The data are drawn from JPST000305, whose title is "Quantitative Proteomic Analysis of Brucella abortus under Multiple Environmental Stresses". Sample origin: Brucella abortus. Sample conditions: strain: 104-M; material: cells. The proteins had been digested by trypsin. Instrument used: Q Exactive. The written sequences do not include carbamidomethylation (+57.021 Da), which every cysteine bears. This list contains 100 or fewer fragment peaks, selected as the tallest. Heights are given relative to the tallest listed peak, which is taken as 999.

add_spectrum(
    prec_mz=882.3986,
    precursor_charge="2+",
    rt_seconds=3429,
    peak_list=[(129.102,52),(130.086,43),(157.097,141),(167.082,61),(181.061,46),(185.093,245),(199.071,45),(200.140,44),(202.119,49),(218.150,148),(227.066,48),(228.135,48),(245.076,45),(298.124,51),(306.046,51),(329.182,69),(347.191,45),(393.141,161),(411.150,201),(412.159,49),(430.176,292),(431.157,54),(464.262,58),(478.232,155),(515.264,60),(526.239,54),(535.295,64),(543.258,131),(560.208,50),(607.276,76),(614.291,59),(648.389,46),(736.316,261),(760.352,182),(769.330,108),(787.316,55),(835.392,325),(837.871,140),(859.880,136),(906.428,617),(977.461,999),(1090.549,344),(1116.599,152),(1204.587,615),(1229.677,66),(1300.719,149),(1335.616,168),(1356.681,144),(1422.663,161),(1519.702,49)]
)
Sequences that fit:
1. EDPSMNLAAVEEMEAK	99%
Modifications: none
Monoisotopic mass: 1762.7754 Da
Mass error: +4.1 ppm
Cleavages seen: 13 of 15
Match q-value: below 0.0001
Protein match: Urease accessory protein UreG 2 (ureG2, Q57CE5)
Order taken from the database: E1-D2, A15-K16
Annotated peaks: y2 (218.150), y3 (347.191), y4 (478.232), y5 (607.276), y6 (736.316), y7 (835.392), y8 (906.428), y9 (977.461), y10 (1090.549), y11 (1204.587), y12 (1335.616), y13 (1422.663), y14 (1519.702), y14++ (760.352), b2 (245.076), b5 (560.208), b7 (787.316), y1-H2O (129.102), y1-NH3 (130.086), y2-H2O (200.140), y3-H2O (329.182), b2-H2O (227.066), b4-H2O (411.150), b7-H2O (769.330), PS-CO internal (157.097), PS-H2O internal (167.082), PS internal (185.093), NL internal (228.135), PSMN internal (430.176), DPSM internal (431.157), PSMNL internal (543.258), PSMNLA internal (614.291)